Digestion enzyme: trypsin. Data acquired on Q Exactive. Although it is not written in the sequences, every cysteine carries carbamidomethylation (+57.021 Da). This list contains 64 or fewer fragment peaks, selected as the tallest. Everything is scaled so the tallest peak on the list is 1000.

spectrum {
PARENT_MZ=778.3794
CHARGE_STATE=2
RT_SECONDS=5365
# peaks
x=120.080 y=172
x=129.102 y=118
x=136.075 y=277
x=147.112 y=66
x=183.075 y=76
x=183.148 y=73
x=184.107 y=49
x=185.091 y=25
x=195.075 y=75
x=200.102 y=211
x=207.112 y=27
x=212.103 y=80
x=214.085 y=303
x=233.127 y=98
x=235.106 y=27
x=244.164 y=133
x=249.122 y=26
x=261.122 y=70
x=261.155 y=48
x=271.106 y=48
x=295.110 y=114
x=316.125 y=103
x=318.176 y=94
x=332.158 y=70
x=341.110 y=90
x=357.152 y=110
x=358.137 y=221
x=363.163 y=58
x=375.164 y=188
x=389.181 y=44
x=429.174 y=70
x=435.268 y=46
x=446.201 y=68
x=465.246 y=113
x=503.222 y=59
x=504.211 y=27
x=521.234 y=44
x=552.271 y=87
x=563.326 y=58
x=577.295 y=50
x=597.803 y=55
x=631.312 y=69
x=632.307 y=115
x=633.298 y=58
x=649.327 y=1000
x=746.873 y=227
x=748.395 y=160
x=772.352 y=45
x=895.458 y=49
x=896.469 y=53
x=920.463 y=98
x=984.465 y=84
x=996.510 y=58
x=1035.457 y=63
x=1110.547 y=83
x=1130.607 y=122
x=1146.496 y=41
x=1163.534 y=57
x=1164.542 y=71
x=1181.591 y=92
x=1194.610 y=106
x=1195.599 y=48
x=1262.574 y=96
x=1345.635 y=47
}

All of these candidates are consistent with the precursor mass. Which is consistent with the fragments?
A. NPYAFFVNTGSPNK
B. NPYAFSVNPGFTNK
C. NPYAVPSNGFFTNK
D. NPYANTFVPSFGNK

Option D, NPYANTFVPSFGNK. Tally of matched b and y ions: 7 for A, 7 for B, 7 for C and 14 for D.

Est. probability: 99%
Peak labels: {"120.080": "F immonium", "129.102": "y1-H2O+", "136.075": "Y immonium", "147.112": "y1+", "184.107": "a2+", "185.091": "int. PS", "195.075": "b2-NH3+", "207.112": "int. YA-CO", "212.103": "b2+", "233.127": "int. PY-CO", "235.106": "int. YA", "249.122": "int. TF", "261.122": "int. PY", "261.155": "y2+", "318.176": "y3+", "332.158": "int. PYA", "357.152": "b3-H2O+", "358.137": "b3-NH3+", "363.163": "int. NTF", "375.164": "b3+", "389.181": "int. PSFG", "429.174": "b4-NH3+", "446.201": "b4+", "465.246": "y4+", "503.222": "int. PSFGN", "552.271": "y5+", "631.312": "y6-H2O+", "632.307": "y6-NH3+", "649.327": "y6+", "748.395": "y7+", "895.458": "y8+", "896.469": "y8+ M+1", "996.510": "y9+", "1110.547": "y10+", "1181.591": "y11+"}